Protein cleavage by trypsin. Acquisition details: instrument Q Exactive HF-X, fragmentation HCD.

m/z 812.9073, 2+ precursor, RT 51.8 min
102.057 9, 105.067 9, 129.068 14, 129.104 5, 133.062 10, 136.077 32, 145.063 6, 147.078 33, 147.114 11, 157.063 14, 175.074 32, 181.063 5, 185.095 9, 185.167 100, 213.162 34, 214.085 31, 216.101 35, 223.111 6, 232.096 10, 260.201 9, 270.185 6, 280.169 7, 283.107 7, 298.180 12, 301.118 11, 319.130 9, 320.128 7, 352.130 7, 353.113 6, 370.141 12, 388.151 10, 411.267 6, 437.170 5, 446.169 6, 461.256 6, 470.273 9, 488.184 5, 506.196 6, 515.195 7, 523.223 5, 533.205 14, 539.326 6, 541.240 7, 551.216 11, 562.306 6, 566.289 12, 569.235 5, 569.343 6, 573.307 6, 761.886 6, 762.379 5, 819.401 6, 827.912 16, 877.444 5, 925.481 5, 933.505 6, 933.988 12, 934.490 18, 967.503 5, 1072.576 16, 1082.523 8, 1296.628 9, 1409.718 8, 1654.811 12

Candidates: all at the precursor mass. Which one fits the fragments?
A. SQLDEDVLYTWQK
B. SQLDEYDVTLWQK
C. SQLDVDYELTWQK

Option: C; peptide: SQLDVDYELTWQK. b and y ions that find a matching peak: 6 for A, 5 for B and 8 for C.

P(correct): 99%
Peak labels:
y1	147.114
y3	461.256
y4	562.306
y7	967.503
y8	1082.523
y10	1296.628
y11	1409.718
b2	216.101
y1-H2O	129.104
Imm-E	102.057
Imm-Y	136.077